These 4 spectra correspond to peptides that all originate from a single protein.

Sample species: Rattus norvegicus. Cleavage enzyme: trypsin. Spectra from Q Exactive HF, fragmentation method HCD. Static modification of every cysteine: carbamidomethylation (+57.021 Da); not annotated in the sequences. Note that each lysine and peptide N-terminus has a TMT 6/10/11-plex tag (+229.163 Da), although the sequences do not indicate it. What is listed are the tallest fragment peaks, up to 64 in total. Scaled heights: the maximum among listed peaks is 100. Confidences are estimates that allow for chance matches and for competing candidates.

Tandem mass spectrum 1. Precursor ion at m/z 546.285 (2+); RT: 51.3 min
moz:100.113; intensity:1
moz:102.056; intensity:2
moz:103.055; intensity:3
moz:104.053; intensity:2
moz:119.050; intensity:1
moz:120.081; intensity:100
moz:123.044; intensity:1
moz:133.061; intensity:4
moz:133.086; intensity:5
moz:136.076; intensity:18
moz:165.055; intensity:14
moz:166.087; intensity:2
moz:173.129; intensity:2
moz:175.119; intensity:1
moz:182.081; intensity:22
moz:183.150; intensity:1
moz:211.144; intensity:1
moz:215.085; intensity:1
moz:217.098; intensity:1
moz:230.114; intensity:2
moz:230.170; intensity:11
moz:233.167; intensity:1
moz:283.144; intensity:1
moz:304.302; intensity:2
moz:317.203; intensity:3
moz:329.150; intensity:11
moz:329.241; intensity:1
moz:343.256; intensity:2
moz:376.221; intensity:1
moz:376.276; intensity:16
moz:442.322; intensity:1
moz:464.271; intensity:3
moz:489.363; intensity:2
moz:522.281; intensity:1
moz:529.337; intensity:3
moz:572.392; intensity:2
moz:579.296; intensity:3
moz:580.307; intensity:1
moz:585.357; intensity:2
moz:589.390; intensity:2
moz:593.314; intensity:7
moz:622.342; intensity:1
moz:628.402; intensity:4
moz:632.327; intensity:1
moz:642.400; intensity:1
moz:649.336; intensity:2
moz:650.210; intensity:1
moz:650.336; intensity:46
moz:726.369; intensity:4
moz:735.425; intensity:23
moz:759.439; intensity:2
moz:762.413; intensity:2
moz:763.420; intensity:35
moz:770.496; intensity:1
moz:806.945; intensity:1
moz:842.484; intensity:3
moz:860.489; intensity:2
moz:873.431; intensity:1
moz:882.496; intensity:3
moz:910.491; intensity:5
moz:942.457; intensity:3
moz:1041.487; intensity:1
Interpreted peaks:
y1 +Y 182.081
y2 +F 329.150
b1 +S 317.203
b2 +F 464.271
b3 +E 593.314
b4 +G 650.336
b5 +L 763.420
b6 +F 910.491
b4-H2O 632.327
a4 622.342
a5 735.425
a6 882.496
immonium E 102.056
immonium F 120.081
immonium Y 136.076
whole tag 230.170
Candidate peptides:
* SFEGLFY, probability 0.98

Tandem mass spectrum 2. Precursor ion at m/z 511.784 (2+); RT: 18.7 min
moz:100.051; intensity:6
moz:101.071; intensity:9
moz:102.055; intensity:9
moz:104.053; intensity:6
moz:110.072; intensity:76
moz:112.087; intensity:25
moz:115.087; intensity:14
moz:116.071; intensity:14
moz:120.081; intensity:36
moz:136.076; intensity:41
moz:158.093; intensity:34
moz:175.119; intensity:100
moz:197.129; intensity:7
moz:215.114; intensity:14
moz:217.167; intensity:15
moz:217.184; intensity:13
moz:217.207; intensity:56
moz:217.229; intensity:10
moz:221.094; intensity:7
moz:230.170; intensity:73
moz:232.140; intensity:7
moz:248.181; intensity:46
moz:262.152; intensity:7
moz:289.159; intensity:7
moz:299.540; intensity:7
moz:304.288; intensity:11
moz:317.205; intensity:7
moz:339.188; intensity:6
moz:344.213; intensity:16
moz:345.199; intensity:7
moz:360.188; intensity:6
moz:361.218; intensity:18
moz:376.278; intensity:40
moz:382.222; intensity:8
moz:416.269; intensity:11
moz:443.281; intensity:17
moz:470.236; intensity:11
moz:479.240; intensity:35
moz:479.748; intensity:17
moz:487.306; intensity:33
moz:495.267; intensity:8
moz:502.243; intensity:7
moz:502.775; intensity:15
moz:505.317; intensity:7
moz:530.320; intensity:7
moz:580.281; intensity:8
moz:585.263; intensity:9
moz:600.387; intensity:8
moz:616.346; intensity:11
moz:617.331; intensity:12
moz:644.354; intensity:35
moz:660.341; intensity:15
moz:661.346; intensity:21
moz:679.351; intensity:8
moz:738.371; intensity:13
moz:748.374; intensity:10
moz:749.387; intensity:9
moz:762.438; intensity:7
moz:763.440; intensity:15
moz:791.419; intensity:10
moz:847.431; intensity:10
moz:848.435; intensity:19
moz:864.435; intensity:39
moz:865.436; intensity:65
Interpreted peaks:
y1 +R 175.119
y2 +G 232.140
y5 +SNF 580.281
y6 +V 679.351
b1 +N 344.213
b2 +V 443.281
b3 +S 530.320
b4 +N 644.354
b5 +F 791.419
b6 +G 848.435
y1-NH3 158.093
y2-NH3 215.114
y6-H2O 661.346
prec-H2O++ 502.775
immonium R-NH3 112.087
immonium F 120.081
whole tag 230.170
Candidate peptides:
* NVSNFGR, probability 0.98

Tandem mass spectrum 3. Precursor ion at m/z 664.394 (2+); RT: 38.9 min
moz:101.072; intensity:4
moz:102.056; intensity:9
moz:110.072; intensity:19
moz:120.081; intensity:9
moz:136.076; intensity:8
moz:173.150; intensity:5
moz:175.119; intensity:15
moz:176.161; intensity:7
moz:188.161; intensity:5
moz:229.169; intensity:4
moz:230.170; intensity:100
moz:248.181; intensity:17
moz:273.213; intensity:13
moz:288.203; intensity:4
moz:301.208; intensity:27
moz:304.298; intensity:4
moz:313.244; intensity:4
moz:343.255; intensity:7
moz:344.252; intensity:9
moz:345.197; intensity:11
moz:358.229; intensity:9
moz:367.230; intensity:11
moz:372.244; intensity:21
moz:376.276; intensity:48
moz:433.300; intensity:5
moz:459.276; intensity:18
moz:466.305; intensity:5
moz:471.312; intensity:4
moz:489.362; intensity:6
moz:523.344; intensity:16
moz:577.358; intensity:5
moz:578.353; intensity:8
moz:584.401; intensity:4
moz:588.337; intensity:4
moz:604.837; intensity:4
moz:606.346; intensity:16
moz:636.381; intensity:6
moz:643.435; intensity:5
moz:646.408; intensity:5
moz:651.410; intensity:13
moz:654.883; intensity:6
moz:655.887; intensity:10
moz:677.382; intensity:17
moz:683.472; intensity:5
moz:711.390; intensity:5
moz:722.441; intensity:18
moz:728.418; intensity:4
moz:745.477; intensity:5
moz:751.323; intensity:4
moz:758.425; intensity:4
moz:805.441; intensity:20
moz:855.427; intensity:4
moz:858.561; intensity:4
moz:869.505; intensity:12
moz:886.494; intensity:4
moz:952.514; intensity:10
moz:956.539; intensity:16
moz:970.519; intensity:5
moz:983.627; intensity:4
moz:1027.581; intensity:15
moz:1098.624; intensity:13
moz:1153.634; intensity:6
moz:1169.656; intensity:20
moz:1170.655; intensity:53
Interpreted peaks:
y1 +K 376.276
y2 +F 523.344
y4 +AQ 722.441
y5 +F 869.505
y6 +S 956.539
y7 +A 1027.581
b1 +A 301.208
b2 +A 372.244
b3 +S 459.276
b4 +F 606.346
b5 +A 677.382
b6 +Q 805.441
b7 +F 952.514
b4-H2O 588.337
a1 273.213
a2 344.252
a4 578.353
immonium Q 101.072
immonium F 120.081
whole tag 230.170
Candidate peptides:
* AASFAQFK, probability 0.99

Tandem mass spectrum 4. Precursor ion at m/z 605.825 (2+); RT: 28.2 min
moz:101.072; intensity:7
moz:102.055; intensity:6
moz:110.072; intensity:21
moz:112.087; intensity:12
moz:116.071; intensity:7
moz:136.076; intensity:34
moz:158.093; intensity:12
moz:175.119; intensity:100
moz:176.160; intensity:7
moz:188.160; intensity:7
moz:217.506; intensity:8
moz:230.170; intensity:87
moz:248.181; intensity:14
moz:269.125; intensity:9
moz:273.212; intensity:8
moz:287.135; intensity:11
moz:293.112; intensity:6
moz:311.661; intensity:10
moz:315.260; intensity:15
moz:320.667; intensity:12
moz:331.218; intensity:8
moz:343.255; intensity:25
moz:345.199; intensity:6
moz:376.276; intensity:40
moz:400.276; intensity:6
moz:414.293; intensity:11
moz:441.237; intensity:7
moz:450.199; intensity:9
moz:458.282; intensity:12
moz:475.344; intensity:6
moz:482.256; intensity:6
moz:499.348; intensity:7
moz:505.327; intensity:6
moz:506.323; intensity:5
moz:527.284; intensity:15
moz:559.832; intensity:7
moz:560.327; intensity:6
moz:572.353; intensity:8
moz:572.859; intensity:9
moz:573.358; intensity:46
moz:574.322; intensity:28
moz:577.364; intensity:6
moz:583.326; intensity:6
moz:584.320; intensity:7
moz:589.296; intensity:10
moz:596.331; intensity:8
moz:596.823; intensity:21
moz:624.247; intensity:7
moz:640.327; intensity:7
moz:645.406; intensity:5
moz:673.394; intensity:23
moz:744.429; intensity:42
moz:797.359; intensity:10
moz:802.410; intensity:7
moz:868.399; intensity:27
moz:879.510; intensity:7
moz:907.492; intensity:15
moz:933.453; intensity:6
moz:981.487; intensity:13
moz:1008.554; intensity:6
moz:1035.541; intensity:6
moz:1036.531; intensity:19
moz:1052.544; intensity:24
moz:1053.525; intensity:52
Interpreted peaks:
y1 +R 175.119
y6 797.359
y7 +A 868.399
b1 +L 343.255
b2 +A 414.293
b3 +C 574.322
b4 +V 673.394
b5 +A 744.429
b6 +Y 907.492
b7 +E 1036.531
y1-NH3 158.093
y2-NH3 287.135
y3-NH3 450.199
a1 315.260
prec-H2O++ 596.823
YE internal 293.112
immonium E 102.055
immonium R-NH3 112.087
immonium Y 136.076
whole tag 230.170
Candidate peptides:
* LACVAYER, probability 0.99

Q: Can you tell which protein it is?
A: Clathrin heavy chain 1 (Cltc, P11442).